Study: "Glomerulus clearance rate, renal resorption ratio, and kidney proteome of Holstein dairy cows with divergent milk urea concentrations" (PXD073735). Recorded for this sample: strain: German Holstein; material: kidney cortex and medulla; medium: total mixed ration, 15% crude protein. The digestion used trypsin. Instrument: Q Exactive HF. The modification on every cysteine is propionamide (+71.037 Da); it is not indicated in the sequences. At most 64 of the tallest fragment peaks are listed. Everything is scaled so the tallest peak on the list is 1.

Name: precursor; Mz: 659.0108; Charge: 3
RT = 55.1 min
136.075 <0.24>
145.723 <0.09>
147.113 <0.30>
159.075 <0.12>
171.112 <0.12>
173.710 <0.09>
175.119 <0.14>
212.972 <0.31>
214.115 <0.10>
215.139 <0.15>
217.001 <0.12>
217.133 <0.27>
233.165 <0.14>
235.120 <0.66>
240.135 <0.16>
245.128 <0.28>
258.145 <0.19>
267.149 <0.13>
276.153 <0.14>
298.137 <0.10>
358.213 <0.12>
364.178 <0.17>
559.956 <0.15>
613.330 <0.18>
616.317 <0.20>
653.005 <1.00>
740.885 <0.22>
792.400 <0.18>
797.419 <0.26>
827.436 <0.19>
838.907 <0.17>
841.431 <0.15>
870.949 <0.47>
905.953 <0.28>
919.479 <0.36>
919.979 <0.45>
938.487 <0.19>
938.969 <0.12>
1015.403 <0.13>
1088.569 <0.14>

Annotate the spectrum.
y1 +K 147.113
y2 +E 276.153
y8 841.431
y9 +P 938.487
y13++ 740.885
y14++ +L 797.419
y15++ +F 870.949
y16++ +P 919.479
b2 +HP 235.120
b10++ 616.317
y2-H2O 258.145
b3-H2O 364.178
b14-NH3++ 792.400
b16-H2O++ 905.953
precursor-H2O+++ 653.005
int PF-CO 217.133
int PF 245.128
int PFL 358.213
y16++ isotope 919.979

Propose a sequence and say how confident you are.
HPFLEWARPPQPSGVEK, probability 99%